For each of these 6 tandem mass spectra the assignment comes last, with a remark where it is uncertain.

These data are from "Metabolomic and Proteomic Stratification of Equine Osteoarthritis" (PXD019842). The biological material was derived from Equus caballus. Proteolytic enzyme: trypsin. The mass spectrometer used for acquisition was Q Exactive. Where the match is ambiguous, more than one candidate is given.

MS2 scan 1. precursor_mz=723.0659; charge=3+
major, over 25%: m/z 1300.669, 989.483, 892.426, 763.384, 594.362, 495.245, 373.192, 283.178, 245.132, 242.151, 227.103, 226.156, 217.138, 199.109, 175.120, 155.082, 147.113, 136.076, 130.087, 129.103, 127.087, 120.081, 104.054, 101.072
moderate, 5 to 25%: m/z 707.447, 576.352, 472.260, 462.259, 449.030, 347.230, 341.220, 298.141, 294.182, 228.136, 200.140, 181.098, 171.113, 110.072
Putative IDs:
1. MLQVLGPKPTLPEATEDTVK (99%)
Calculated mass: 2166.1606 Da | Mass error: +7.0 ppm | Share of listed intensity explained: 83% | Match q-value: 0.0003 | Protein match: Gelsolin (GSN, Q28372)
Peaks accounted for: y1-H2O 129.103, a2 217.138, Imm-Q 101.072, y9 989.483, b3 373.192, int. PK 226.156, y1 147.113, y9 2+ 495.245, int. GP 155.082, y12 1300.669, int. PT 199.109, b2 245.132, int. GP-CO 127.087, int. PE 227.103, Imm-M 104.054, int. GPK 283.178, y1-NH3 130.087, y7 763.384, int. LQ 242.151, y8 892.426, int. PEA 298.141, int. LG 171.113, y3 347.230, int. QV-CO 200.140, int. QV 228.136, y4 462.259, int. PT-H2O 181.098, int. LQV 341.220, b4 472.260

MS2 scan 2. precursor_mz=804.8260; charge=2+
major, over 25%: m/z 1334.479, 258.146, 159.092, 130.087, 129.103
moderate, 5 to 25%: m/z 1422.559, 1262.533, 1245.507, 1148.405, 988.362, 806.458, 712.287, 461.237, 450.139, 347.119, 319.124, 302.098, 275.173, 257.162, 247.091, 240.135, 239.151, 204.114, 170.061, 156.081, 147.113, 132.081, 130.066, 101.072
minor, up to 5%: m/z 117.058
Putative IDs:
1. WC(+57.02)GTTQNYDADQK + a sodium ion in place of a proton (+21.982 Da) (site open) (40%)
Peaks accounted for: Imm-W 159.092, y2-NH3 258.146, y1-H2O 129.103, b11 1334.479, y1-NH3 130.087, y2-H2O 257.162, y1 147.113, b9 1148.405, y2 275.173, y11 1262.533, Imm-Q 101.072, a2 319.124, b2 347.119, y4 461.237, y12 1422.559, y11-NH3 1245.507

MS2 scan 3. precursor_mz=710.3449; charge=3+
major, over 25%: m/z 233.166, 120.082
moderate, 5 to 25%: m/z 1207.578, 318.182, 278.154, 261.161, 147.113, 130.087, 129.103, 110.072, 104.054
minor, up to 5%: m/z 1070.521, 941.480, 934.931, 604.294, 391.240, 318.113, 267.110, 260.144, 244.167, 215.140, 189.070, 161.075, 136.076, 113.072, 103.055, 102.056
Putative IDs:
1. FLGMESSGIHETTFNSIMK (90%)
Calculated mass: 2127.9969 Da | Mass error: +7.5 ppm | Share of listed intensity explained: 94% | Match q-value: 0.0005
Peaks accounted for: Imm-F 120.082, a2 233.166, y2 278.154, y1 147.113, y1-H2O 129.103, b2 261.161, Imm-H 110.072, Imm-M 104.054, y1-NH3 130.087, b3 318.182, y10 1207.578, int. GM 189.070, y10 2+ 604.294, y8 941.480, int. GM-CO 161.075, y9 1070.521, y17 2+ 934.931, Imm-E 102.056, y2-H2O 260.144, int. GME 318.113, int. HE 267.110, y3 391.240

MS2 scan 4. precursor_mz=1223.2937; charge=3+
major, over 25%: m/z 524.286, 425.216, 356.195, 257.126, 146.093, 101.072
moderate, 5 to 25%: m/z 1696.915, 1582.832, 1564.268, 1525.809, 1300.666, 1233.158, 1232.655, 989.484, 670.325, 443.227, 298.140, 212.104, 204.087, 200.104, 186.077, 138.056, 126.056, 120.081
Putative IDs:
1. (+57.02)-AQVSVFEEGAEPEAMLQVLGPKPTLPEATEDTVK (40%)
Peaks accounted for: b2 257.126, a1 101.072, b3 356.195, b4-H2O 425.216, b5-H2O 524.286, y23 2+ 13C 1233.158, y9 989.484, b4 443.227, y12 1300.666, y23 2+ 1232.655, y15 1582.832, Imm-F 120.081, int. AEP 298.140, y14 1525.809, int. PEAMLQ 670.325

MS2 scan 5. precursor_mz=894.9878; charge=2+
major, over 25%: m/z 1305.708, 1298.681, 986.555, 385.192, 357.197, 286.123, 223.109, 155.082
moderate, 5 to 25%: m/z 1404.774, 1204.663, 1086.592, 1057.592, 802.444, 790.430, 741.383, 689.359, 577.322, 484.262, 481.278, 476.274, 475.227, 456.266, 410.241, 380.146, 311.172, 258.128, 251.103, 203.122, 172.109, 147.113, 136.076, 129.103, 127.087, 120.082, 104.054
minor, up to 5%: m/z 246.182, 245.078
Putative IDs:
1. PGMVVTFAPVNVTTEVK (99%)
Calculated mass: 1787.9492 Da | Mass error: +6.6 ppm | Share of listed intensity explained: 75% | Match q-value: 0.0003
Peaks accounted for: b3 286.123, b2 155.082, b4 385.192, a4 357.197, y9 986.555, y12 1305.708, int. PVN 311.172, Imm-M 104.054, y11 1204.663, y5 577.322, a3 258.128, b5 484.262, y10 1057.592, y13 1404.774, a5 456.266, int. PVNV 410.241, y1-H2O 129.103, y7 790.430, Imm-F 120.082, y1 147.113, a2 127.087, y4 476.274, y2 246.182

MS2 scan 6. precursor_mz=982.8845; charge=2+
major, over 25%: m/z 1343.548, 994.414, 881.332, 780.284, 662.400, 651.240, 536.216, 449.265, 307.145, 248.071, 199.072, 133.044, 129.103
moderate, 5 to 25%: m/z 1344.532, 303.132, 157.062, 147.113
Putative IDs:
1. ESSC(+57.02)GTGYELTEN(+0.98)NDC(+57.02)K (95%)
2. ESSC(+57.02)GTGYELTENN(+0.98)DC(+57.02)K (5%)
Localization is not certain.
Calculated mass: 1963.7412 Da | Mass error: +6.8 ppm | Share of listed intensity explained: 83% | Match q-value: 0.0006 | Protein match: Fibulin-1 (FBLN1, A0A3Q2GXX5)
Peaks accounted for (first sequence): y2 307.145, Imm-C(cam) 133.044, y4 536.216, y5 651.240, y1-H2O 129.103, y7 881.332, y6 780.284, y11 1343.548, y8 994.414, int. SC(+57.02) 248.071, b2-H2O 199.072, y1 147.113